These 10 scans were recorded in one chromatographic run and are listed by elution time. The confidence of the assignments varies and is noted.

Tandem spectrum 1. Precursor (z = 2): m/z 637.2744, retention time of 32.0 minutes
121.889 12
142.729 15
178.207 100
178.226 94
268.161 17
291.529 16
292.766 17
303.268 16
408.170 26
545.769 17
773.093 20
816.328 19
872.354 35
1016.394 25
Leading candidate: SGLGSGPK(gg)C(cam)C(cam)H - 90%
Precursor mass error: +0.2 ppm; Species: Homo sapiens
Peak labels: 872.354 -> y6+, 408.170 -> y5++, 1016.394 -> y8+

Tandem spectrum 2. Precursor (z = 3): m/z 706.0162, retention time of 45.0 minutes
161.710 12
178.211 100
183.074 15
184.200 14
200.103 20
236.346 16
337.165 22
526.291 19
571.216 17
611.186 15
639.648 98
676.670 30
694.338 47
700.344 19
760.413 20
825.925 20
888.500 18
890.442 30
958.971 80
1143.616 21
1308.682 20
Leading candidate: AQHEDQVEQYKK(gg)ELEK - 75%; alternatively AQHEDQVEQYK(gg)KELEK - 10%; alternatively AQHEDQVEQYKKELEK(gg) - 5%
Species: Homo sapiens
Peak labels for the leading candidate: 639.648 -> y14+++, 958.971 -> y14++, 890.442 -> y13++, 337.165 -> b3+, 200.103 -> b2+, 825.925 -> y12++, 1308.682 -> y9+, 760.413 -> y5+, 700.344 -> prec-NH3+++, 526.291 -> y7++, 888.500 -> y6+, 183.074 -> b2-NH3+

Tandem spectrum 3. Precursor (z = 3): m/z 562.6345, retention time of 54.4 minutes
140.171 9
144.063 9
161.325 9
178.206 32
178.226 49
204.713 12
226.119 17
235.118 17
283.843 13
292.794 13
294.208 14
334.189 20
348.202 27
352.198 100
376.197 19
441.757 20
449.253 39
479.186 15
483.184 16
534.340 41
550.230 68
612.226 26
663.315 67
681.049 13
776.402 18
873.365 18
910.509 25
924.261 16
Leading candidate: DKPLK(gg)DVIIADC(cam)GK - 60%; alternatively DK(gg)PLKDVIIADC(cam)GK - 30%
Species: Homo sapiens
Peak labels for the leading candidate: 550.230 -> y5+, 663.315 -> y6+, 910.509 -> b7+, 776.402 -> y7+, 226.119 -> b2-H2O+, 479.186 -> y4+

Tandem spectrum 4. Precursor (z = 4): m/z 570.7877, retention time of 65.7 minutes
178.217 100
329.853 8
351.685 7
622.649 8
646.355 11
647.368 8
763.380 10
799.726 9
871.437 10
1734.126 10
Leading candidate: AYC(cam)HILLGNYC(cam)VAVADAK(gg)K - 55%; alternatively AYC(cam)HILLGNYC(cam)VAVADAKK(gg) - 5%
Peak labels for the leading candidate: 646.355 -> y5+, 871.437 -> b7+

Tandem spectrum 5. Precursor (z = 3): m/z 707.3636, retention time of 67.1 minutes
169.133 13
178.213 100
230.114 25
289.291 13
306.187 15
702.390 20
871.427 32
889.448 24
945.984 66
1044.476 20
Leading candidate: TQLIAHDK(gg)EVYDIAFSR - 60%
Peak labels: 945.984 -> y15++, 871.427 -> y7+, 230.114 -> b2+, 889.448 -> y14++

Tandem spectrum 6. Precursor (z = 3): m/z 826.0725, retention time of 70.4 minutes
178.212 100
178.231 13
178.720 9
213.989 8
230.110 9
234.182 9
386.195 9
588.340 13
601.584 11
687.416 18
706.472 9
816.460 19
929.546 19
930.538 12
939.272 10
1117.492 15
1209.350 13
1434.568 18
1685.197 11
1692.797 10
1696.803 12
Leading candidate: GATELTHEDYMEGILEVQAK(gg)K - 85%
Precursor mass error: +0.2 ppm; Species: Homo sapiens
Peak labels: 816.460 -> y6+, 929.546 -> y7+, 687.416 -> y5+, 1434.568 -> b13+, 1117.492 -> b10+, 588.340 -> y4+, 230.110 -> b3+

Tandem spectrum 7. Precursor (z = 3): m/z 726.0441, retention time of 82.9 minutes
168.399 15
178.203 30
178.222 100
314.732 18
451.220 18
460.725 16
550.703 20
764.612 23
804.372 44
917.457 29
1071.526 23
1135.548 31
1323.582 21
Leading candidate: IGISK(gg)SELVAM(ox)LEEEELR - 60%
Peak labels: 804.372 -> y6+, 1135.548 -> y9+, 917.457 -> y7+, 1071.526 -> y9-CH4SO+

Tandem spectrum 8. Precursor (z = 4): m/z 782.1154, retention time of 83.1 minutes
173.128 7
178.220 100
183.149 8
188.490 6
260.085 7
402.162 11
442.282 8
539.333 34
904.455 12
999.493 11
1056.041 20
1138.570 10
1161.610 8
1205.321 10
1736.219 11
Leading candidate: SGDAAIVDMVPGK(gg)PM(ox)C(cam)VESFSDYPPLGR - 30%; alternatively SGDAAIVDM(ox)VPGK(gg)PMC(cam)VESFSDYPPLGR - 30%
Peak labels for the leading candidate: 539.333 -> y5+, 904.455 -> y8+, 402.162 -> b5+, 1138.570 -> y10+, 442.282 -> y4+, 260.085 -> b3+

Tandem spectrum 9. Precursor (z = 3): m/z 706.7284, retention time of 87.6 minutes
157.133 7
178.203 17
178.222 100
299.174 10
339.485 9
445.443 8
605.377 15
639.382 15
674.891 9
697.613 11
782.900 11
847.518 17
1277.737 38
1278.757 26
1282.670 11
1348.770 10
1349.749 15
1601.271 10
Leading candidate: LAETQNIAPSFVK(gg)GFLLR - 60%
Peak labels: 1277.737 -> y10+, 847.518 -> y6+, 605.377 -> y5+, 1348.770 -> y11+, 674.891 -> y11++, 157.133 -> a2+

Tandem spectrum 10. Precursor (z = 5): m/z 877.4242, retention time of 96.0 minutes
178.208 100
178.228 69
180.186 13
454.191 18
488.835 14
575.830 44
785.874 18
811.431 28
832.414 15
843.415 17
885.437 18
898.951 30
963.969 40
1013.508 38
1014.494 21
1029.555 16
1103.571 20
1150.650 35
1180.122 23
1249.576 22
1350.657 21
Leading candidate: QDQVLDVSGADMLAK(gg)SIANC(cam)QVELLENC(cam)GHSVVMERPR - 60%
Peak labels: 1013.508 -> b10+, 898.951 -> y15++, 1249.576 -> y21++, 1350.657 -> b24++, 454.191 -> b4-NH3+, 885.437 -> b8+, 785.874 -> y13++, 843.415 -> b15++

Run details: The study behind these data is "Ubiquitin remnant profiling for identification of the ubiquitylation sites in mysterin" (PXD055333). Sample species: Homo sapiens. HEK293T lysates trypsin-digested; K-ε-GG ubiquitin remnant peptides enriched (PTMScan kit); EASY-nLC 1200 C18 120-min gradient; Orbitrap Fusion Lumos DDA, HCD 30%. Sample conditions: strain: HEK293T; material: cells; genotype: mysterin ATPase mutant (K2426A/K2775A) overexpression; extract: K-ε-GG ubiquitin remnant peptide enrichment. Proteins were cut into peptides with trypsin. Fragmentation by HCD; spectra measured on Orbitrap Fusion Lumos.